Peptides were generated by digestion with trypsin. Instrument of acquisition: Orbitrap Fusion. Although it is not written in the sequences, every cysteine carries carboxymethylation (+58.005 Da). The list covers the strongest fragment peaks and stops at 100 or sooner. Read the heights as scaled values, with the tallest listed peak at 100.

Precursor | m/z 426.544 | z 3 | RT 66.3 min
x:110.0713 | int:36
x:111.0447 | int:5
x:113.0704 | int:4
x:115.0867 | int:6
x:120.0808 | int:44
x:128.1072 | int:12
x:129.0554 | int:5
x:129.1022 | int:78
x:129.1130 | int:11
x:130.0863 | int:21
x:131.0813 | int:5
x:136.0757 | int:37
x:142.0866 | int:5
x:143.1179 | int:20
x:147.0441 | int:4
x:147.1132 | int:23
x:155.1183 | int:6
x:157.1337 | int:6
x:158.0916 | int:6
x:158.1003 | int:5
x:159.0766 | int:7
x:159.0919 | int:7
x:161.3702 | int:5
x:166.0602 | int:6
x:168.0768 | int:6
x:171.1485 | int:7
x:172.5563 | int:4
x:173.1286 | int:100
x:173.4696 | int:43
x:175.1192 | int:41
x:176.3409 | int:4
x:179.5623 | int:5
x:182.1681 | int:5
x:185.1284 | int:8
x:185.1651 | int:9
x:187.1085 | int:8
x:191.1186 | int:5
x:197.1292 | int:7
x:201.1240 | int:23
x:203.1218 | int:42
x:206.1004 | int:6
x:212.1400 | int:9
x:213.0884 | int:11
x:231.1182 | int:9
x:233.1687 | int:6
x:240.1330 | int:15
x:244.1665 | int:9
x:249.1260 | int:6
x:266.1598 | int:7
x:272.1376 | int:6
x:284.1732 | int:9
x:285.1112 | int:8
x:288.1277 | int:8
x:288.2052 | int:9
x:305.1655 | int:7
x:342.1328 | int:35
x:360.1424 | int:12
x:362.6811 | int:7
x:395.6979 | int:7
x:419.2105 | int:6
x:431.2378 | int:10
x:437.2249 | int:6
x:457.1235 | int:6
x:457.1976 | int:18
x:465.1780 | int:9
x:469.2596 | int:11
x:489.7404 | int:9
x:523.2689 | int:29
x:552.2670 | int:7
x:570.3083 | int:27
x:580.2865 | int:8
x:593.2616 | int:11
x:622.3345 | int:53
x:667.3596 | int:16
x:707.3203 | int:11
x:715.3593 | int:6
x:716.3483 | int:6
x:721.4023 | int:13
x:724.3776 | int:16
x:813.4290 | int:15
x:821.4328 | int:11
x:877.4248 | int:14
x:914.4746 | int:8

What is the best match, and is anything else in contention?
[Formyl]-HHGPPGPTFFR
Conf.: 85%
Next best: something else [15%]

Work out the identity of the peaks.
175.1192 y1; 469.2596 y3; 570.3083 y4; 667.3596 y5; 724.3776 y6; 821.4328 y7; 166.0602 b1; 360.1424 b3; 457.1976 b4; 552.2670 b10²⁺; 158.0916 y1-NH3; 305.1655 y2-NH3; 285.1112 b2-H2O; 342.1328 b3-H2O; 593.2616 b6-H2O; 110.0713 immonium H; 120.0808 immonium F; 129.1130 immonium R

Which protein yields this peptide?
Leucine zipper putative tumor suppressor 2 (LZTS2, Q9BRK4), residues 47 to 57.